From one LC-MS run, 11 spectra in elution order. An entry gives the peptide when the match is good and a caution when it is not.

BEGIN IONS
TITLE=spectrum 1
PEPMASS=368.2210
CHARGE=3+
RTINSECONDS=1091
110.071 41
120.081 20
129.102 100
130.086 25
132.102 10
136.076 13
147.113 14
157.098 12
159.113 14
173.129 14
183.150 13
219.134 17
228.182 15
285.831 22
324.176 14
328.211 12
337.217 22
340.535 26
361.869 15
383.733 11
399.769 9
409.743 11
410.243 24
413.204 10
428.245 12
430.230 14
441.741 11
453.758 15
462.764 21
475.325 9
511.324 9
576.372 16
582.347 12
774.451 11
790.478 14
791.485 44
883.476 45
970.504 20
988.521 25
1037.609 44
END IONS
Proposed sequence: KVSDPTKLSK (probable, 90%)
Chemical formula: C48H87N13O16
Fragment annotation: y1 +K (147.113); y4 +KLS (475.325); y5 +T (576.372); y6^2 +P (337.217); b4 (430.230); y1-18 (129.102); y1-17 (130.086); y6-18^2 (328.211); b4-17 (413.204)

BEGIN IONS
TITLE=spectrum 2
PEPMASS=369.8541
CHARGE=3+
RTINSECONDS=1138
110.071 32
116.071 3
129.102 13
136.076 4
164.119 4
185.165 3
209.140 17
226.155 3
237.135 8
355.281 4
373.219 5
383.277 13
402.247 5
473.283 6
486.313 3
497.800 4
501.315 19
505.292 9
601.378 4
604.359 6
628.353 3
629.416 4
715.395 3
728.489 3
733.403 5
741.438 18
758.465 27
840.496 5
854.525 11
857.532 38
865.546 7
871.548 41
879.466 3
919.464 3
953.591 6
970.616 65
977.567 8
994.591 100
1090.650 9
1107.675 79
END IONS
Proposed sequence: STGEEVAMRK (probable, 90%)
Chemical formula: C44H78N14O17S
Fragment annotation: y4 (505.292); y5 +V (604.359); y6 +E (733.403); y8 +GE (919.464); y1-18 (129.102); y6-18 (715.395)
Probably mixed in: KVYDKAINR, 3+, precursor 369.55. Ions: y3 (402.247); y4 (473.283); y5 (601.378); y7 (879.466)

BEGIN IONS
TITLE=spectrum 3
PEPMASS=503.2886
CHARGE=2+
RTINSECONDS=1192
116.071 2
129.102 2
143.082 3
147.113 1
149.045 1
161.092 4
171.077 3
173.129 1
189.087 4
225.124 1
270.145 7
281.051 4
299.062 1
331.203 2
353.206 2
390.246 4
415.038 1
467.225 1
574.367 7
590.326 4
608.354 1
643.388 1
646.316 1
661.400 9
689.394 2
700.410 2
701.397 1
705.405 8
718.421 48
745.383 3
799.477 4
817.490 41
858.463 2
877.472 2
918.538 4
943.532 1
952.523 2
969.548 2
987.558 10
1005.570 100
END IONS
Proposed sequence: STVGSAISRK (secure, 99%)
Chemical formula: C41H76N14O15
Fragment annotation: y1 +K (147.113); y3 +SR (390.246); y5 +AI (574.367); y6 +S (661.400); y6^2 (331.203); y7 +G (718.421); y8 +V (817.490); y9 +T (918.538); b2 +ST (189.087); y1-18 (129.102); y6-18 (643.388); y7-18 (700.410); y7-17 (701.397); y8-18 (799.477); b2-18 (171.077); b3-18 (270.145); a2 (161.092); parent (1005.570)

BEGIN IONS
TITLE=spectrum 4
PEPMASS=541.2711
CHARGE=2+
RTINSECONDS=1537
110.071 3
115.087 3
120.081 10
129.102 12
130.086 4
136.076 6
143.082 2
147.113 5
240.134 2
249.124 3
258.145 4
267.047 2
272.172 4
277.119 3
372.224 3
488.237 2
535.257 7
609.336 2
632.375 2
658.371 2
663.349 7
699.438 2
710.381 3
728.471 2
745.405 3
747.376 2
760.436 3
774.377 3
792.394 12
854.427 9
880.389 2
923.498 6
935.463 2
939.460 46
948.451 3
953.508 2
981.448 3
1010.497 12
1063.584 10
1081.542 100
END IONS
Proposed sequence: AAFEKMQEK (secure, 99%)
Chemical formula: C47H76N12O15S
Fragment annotation: y1 +K (147.113); y4 +MQE (535.257); y5 +K (663.349); y6 +E (792.394); y7 +F (939.460); y8 +A (1010.497); b2 +AA (143.082); y1-18 (129.102); y1-17 (130.086); y2-18 (258.145); y6-18 (774.377); a2 (115.087); parent (1081.542); Imm-F (120.081)
Probably mixed in: GTYQDRLTK, 2+, precursor 541.29. Ions: y5 (632.375); y6 (760.436); y7 (923.498); b8 (935.463)

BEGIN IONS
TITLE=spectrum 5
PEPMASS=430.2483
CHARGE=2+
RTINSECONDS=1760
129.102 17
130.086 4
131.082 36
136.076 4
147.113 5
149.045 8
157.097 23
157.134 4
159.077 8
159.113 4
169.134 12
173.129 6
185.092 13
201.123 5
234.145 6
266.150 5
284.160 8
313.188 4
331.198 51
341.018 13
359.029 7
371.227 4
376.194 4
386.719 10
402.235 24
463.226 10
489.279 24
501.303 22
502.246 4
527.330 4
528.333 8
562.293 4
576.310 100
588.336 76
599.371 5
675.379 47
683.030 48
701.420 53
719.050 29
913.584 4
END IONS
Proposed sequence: SALSVAPSK (secure, 99%)
Chemical formula: C37H66N10O13
Fragment annotation: y1 +K (147.113); y2 +S (234.145); y3 +P (331.198); y4 +A (402.235); y5 +V (501.303); y6 +S (588.336); y7 +L (701.420); b2 +SA (159.077); y1-18 (129.102); y1-17 (130.086); y3-18 (313.188); a2 (131.082); int. ALSV (371.227)

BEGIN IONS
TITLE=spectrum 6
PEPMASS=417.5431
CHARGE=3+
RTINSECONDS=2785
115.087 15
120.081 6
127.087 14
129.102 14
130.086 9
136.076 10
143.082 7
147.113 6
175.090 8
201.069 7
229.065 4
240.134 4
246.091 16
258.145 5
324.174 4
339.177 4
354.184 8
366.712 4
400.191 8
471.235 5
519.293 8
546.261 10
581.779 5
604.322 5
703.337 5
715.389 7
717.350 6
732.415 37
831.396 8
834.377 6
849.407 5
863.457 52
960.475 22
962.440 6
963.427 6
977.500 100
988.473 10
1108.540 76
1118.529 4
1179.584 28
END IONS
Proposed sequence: AAMNMGRPFQK (secure, 99%)
Chemical formula: C53H87N17O14S2
Fragment annotation: y1 +K (147.113); y4 +PFQ (519.293); y6 +GR (732.415); y6^2 (366.712); y7 +M (863.457); y8 +N (977.500); y9 +M (1108.540); y10 +A (1179.584); b2 +AA (143.082); y1-18 (129.102); y1-17 (130.086); y2-17 (258.145); y6-17 (715.389); y8-17 (960.475); y9-17^2 (546.261); y10-17^2 (581.779); a2 (115.087); int. MN (246.091); Imm-F (120.081)

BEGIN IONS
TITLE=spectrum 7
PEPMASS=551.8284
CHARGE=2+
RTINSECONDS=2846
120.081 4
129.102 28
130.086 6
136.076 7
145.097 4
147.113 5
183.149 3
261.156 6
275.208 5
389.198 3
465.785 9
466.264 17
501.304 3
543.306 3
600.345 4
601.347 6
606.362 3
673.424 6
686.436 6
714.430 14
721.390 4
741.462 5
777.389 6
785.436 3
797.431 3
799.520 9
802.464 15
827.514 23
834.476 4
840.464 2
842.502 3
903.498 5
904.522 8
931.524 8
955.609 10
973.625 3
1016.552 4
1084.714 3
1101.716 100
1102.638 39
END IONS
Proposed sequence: TAKELSLVNK (secure, 99%)
Chemical formula: C48H87N13O16
Fragment annotation: y1 +K (147.113); y2 +N (261.156); y6 (673.424); y7 +E (802.464); y8^2 +K (465.785); y9^2 +A (501.304); b8 (842.502); y1-18 (129.102); y1-17 (130.086); y7-17 (785.436); a2 (145.097)

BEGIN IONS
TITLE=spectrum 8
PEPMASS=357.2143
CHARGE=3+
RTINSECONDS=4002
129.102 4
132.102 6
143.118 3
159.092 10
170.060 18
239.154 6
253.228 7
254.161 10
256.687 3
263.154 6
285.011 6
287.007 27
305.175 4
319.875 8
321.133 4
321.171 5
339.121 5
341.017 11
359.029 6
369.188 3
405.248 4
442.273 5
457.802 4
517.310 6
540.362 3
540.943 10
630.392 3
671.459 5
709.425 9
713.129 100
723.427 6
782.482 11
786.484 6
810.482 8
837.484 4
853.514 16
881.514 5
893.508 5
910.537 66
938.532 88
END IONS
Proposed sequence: RPWLRTAGL (secure, 99%)
Chemical formula: C49H80N16O11
Fragment annotation: y1 +L (132.102); y5 (517.310); y6 +L (630.392); b2 +RP (254.161); b5 +WLR (709.425); b6 +T (810.482); b7 +A (881.514); b8 +G (938.532); a6 (782.482); a7 (853.514); a8 (910.537); Imm-W (159.092)

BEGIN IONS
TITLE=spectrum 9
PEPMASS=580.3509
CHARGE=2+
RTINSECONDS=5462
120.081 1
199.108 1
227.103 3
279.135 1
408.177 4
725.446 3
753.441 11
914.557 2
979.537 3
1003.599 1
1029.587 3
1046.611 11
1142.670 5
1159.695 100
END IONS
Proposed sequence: not identified

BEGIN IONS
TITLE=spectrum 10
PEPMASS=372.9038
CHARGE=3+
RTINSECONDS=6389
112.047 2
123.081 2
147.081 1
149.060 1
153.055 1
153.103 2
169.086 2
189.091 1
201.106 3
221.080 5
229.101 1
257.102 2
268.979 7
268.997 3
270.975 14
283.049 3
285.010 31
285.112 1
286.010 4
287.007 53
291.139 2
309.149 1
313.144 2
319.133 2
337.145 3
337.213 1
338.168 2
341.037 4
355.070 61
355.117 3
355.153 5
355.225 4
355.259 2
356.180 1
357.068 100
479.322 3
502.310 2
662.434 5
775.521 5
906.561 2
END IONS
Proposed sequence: LPMLFKVRL (probable, 90%)
Chemical formula: C54H93N13O10S
Fragment annotation: y5 (662.434); y6 +L (775.521); y7 +M (906.561); y8^2 +P (502.310)

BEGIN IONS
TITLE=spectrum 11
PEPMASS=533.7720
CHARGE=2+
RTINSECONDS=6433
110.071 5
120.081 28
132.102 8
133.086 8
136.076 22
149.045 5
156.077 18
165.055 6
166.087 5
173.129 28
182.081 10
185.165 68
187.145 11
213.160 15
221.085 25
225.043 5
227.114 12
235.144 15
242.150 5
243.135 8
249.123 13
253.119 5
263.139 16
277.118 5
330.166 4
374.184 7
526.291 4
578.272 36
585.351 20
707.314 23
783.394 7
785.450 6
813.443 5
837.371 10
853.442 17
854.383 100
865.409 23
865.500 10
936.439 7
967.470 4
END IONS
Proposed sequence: VIFEGFFAH (secure, 99%)
Chemical formula: C54H71N11O12
Fragment annotation: y1 +H (156.077); y2 +A (227.114); y3 +F (374.184); y5 +GF (578.272); y6 +E (707.314); y7 +F (854.383); y8 +I (967.470); b2 +VI (213.160); a2 (185.165); int. FE-28 (249.123); int. FE (277.118); Imm-H (110.071); Imm-F (120.081)

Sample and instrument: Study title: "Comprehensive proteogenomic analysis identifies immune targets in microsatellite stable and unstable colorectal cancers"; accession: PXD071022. Sample from Homo sapiens. Recorded for this sample: material: primary tumor tissue (colon); clinical group: colorectal adenocarcinoma; extract: HLA class I peptides (W6/32 immunoprecipitation). There was no protease digestion in this experiment. MS/MS acquired on Orbitrap Ascend.